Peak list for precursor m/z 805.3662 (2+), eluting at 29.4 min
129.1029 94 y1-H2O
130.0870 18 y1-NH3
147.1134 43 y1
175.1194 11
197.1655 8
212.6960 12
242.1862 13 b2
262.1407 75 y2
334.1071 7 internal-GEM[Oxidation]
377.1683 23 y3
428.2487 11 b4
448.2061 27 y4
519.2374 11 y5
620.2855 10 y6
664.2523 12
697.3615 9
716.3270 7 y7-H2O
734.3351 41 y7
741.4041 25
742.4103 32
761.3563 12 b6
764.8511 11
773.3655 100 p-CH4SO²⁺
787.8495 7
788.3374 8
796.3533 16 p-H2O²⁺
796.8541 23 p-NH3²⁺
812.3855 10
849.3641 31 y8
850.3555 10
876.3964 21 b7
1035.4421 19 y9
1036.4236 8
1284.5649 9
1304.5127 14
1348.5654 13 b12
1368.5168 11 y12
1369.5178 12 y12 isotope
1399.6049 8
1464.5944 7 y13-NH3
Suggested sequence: KLGEM[Oxidation]WN[Deamidated]NTAADDK 0.99
PTMs: oxidation on M5 and deamidation on N7; Molecular formula: C67H104N18O26S; Error: +5.5 ppm; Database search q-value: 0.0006; Neutral mass: 1608.718 Da; Residues the ladder does not order: K1-L2, G3-E4

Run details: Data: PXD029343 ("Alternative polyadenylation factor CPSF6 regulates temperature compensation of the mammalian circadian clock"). The analysed material came from Homo sapiens. Conditions of this sample: strain: U-2 OS; material: cells. The peptides come from proteins digested with trypsin. Instrument: Q Exactive HF, HCD.